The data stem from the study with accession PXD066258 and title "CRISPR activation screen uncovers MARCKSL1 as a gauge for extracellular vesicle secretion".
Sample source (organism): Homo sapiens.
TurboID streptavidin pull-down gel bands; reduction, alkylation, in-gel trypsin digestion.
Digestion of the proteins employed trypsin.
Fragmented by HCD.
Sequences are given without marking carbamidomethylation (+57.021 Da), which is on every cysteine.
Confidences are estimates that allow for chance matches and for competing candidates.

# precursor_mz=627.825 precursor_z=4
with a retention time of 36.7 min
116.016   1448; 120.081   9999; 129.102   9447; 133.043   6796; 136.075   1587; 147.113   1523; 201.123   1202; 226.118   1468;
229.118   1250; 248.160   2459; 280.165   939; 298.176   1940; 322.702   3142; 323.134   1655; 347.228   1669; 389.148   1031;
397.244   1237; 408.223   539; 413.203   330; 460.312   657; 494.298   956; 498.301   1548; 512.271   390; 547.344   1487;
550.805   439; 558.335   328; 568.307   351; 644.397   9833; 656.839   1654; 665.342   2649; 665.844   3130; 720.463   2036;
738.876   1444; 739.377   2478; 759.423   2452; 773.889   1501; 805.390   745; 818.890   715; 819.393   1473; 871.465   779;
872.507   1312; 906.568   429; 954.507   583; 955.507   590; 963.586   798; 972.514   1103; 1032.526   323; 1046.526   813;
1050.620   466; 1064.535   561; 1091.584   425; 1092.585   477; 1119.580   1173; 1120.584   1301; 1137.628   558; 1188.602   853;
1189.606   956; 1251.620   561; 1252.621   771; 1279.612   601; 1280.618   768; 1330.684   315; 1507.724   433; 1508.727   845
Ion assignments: 147.113 [y1 +K], 248.160 [y2 +T], 347.228 [y3 +V], 460.312 [y4 +L], 547.344 [y5 +S], 644.397 [y6 +P], 322.702 [y6²⁺], 759.423 [y7 +D], 872.507 [y8 +L], 568.307 [b5], 665.342 [b11²⁺], 738.876 [b12²⁺ +F], 818.890 [b13²⁺ +C], 129.102 [y1-H2O], 201.123 [int SL], 229.118 [int VE], 280.165 [int PSL-H2O], 298.176 [int PSL], 389.148 [int CLD], 397.244 [int PSLV], 413.203 [int LDPS], 498.301 [int LVER], 120.081 [Imm-F], 133.043 [Imm-C(cam)], 665.844 [b11²⁺+i], 739.377 [b12²⁺+i]
Candidate sequences:
1) DNKPLVERFETFCLDPSLVTK (prob. 99%)
PTMs: only the fixed ones
Calculated monoisotopic mass: 2507.2730 Da
Bond coverage: 11 of 20
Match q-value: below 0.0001
Protein match: Signal recognition particle subunit SRP68 (SRP68, Q9UHB9)
Residues: 550-570
Order taken from the database: D1-L5, V6-T11